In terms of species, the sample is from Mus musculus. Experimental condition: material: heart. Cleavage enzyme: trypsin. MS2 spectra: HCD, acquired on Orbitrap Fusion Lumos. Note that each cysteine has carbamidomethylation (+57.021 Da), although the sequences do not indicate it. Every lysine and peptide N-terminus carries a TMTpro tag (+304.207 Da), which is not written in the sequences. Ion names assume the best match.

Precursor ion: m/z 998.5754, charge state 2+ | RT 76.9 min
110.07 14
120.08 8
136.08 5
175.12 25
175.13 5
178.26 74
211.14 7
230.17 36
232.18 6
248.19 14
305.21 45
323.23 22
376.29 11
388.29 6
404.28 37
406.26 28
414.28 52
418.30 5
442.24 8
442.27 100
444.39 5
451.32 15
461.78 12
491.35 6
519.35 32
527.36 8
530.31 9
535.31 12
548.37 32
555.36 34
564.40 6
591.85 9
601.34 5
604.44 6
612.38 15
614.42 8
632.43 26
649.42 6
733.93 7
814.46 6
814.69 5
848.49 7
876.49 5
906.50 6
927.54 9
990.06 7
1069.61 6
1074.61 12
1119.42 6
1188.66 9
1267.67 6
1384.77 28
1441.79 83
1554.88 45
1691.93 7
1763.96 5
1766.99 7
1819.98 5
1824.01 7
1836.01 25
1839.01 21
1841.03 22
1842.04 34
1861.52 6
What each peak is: 175.12 y1, 530.31 y5, 601.34 y6, 814.46 y8, 927.54 y9, 1074.61 y10, 1188.66 y11, 1384.77 y13, 1441.79 y14, 1554.88 y15, 442.27 b1, 555.36 b2, 612.38 b3, 1069.61 b7, 591.85 b8^2+, 733.93 b11^2+, 442.24 y4-17, 414.28 a1, 527.36 a2, 990.06 prec-17^2+, 110.07 immonium H, 120.08 immonium F, 305.21 tag ion
Rank 1: HLGPVNFLVNAAGINR (confidence 0.99)
Mods: only the fixed ones
Elemental formula: C84[13C]7H147N25[15N]2O23
Explained intensity: 48%
From protein: 3-oxoacyl-[acyl-carrier-protein] reductase (Cbr4, Q91VT4)
Position in protein: 73-88
Taxon: Mus musculus
Neutral mass: 1995.136 Da